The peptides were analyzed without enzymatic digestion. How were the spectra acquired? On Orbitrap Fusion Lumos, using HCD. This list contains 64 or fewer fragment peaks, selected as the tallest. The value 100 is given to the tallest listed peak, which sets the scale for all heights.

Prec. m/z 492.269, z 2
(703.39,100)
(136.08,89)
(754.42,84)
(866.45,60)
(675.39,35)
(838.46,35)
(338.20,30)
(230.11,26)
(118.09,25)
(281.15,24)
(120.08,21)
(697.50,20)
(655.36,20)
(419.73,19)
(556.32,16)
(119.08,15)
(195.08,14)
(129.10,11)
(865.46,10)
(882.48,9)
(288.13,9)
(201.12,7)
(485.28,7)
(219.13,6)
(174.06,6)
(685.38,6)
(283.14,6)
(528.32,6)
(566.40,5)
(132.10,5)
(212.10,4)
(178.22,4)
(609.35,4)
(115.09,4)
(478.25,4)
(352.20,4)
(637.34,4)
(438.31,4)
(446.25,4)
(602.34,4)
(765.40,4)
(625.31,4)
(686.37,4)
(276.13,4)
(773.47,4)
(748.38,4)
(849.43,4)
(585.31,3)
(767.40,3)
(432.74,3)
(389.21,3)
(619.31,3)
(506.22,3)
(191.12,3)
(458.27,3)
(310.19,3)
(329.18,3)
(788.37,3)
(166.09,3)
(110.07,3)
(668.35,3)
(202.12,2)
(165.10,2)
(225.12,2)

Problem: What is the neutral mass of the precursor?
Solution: 982.523 Da = 2 × (m/z − 1.00728).

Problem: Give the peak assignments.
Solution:
y1: 118.09
imm F: 120.08
imm Y: 136.08
a2: 202.12
b2-18: 212.10
b2: 230.11
y2: 281.15
b3: 329.18
b6^2+: 352.20
b4: 485.28
a5: 528.32
b5: 556.32
y5: 655.36
a6: 675.39
b6-18: 685.38
b6-17: 686.37
b6: 703.39
y6: 754.42
a7: 838.46
b7-17: 849.43
y7-17: 865.46
b7: 866.45
y7: 882.48

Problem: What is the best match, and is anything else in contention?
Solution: TQVRAFYV
P(correct): 99%
Close rivals: none

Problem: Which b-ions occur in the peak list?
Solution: b2, b3, b4, b5, b6 and b7.

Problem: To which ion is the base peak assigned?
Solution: The ion at m/z 703.39 is b6, corresponding to the first 6 residues (TQVRAF), charge 1+.

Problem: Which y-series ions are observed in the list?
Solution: y1, y2, y5, y6 and y7.

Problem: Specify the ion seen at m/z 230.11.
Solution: m/z 230.11: b2, the first 2 residues (TQ), charge 1+.